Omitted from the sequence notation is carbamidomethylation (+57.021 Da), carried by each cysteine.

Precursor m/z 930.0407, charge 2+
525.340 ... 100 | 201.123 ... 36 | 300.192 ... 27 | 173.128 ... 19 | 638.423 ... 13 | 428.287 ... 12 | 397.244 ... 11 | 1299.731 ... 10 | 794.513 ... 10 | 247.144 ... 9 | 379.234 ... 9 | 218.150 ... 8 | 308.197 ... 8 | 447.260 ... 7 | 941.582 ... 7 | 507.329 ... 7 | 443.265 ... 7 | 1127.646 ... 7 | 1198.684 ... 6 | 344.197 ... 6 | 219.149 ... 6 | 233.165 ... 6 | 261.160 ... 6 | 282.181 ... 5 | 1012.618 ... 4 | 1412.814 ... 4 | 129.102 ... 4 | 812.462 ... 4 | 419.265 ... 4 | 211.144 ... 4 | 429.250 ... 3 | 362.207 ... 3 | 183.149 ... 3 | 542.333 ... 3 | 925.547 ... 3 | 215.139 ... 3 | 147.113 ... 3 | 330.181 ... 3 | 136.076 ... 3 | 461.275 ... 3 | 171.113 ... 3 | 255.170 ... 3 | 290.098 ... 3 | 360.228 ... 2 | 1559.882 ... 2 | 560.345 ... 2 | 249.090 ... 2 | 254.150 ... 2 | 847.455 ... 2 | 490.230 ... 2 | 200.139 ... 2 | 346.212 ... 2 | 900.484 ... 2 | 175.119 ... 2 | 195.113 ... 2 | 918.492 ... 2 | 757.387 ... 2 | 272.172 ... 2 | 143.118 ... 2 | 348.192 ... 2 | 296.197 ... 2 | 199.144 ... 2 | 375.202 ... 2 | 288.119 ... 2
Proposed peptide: TVVFLTADAFGVLPPIAK (confident)
Modified residues: none
Formula: C90H143N19O23
Explained intensity: 86%
Bond coverage: 14 of 17
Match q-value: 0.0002
Protein: Phosphoenolpyruvate carboxykinase (ATP) (pckA, F4LSR6)
Location: 335-352
Species: Tepidanaerobacter acetatoxydans
Neutral mass: 1858.067 Da
Annotation:
m/z 525.340: y5
m/z 201.123: b2
m/z 300.192: b3
m/z 173.128: a2
m/z 638.423: y6
m/z 428.287: y4
m/z 1299.731: y13
m/z 794.513: y8
m/z 247.144: internal VF
m/z 379.234: internal PPIA
m/z 218.150: y2
m/z 308.197: internal LPP
m/z 447.260: b4
m/z 941.582: y9
m/z 1127.646: y11
m/z 1198.684: y12
m/z 344.197: internal FLT-H2O
m/z 219.149: internal VF-CO
m/z 233.165: internal FL-CO
m/z 261.160: internal FL
m/z 282.181: b3-H2O
m/z 1012.618: y10
m/z 1412.814: y14
m/z 129.102: y1-H2O
m/z 419.265: a4
m/z 211.144: internal LP
m/z 429.250: b4-H2O
m/z 362.207: internal FLT
m/z 183.149: internal LP-CO
m/z 542.333: b5-H2O
m/z 215.139: internal LT
m/z 147.113: y1
m/z 461.275: internal VFLT
m/z 360.228: internal VFL
m/z 1559.882: y15
m/z 560.345: b5
m/z 847.455: b8
m/z 200.139: y2-H2O
m/z 346.212: internal VVF
m/z 900.484: b9-H2O
m/z 195.113: internal PP
m/z 918.492: b9
m/z 199.144: internal VV
m/z 375.202: internal AFGV
m/z 288.119: internal TAD

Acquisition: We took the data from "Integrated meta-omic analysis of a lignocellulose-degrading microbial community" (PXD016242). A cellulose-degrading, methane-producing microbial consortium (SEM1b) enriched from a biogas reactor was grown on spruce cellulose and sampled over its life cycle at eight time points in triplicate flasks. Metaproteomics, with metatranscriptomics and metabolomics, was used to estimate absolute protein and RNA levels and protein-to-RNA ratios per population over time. Conditions of this sample: organism: SEM1b microbial consortium (Ruminiclostridium thermocellum, Coprothermobacter proteolyticus, Methanothermobacter thermautotrophicus and others); material: cells from culture; medium: spruce cellulose medium; time: 23 h. The digestion used trypsin. Spectra were recorded on Q Exactive using HCD fragmentation.